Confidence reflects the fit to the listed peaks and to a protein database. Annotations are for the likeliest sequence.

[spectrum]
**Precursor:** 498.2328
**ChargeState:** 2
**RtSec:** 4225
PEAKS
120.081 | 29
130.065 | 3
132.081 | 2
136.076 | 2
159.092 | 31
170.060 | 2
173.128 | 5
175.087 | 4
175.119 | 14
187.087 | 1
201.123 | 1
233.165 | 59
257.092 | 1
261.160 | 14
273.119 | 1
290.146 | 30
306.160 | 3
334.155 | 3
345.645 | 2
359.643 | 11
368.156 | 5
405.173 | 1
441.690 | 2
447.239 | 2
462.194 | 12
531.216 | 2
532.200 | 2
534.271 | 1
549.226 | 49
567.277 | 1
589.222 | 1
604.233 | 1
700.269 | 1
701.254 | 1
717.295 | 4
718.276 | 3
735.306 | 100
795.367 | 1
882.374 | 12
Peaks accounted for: 120.08 imm. F | 159.09 imm. W | 175.12 y1 | 233.17 a2 | 261.16 b2 | 273.12 y2-NH3 | 290.15 y2 | 306.16 int. FW-CO | 334.16 int. FW | 359.64 y6-NH3^2 | 368.16 y6^2 | 405.17 y3 | 441.69 y7^2 | 447.24 b3 | 462.19 y4 | 531.22 y5-H2O | 532.20 y5-NH3 | 534.27 b4 | 549.23 y5 | 717.30 y6-H2O | 718.28 y6-NH3 | 735.31 y6 | 882.37 y7
Best candidate: LFWSGDDR
Confidence in the match: firm, 99%
Modifications: none
Elemental formula: C45H62N12O14
Explained intensity: 93%
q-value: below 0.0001
From protein: phenylalanine--tRNA ligase (CHLRE_02g079600v5, A0A2K3E0H7)
Residues: 318-325
Taxon: Chlamydomonas reinhardtii
Precursor neutral mass: 994.451 Da
Order not shown by the fragments: none

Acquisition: This sample is of Chlamydomonas reinhardtii origin. Sample details: material: soluble secretome of mating gametes; extract: SDS-PAGE gel slice, tryptic digest. Digestion protease: trypsin. Acquisition was done on Orbitrap Fusion.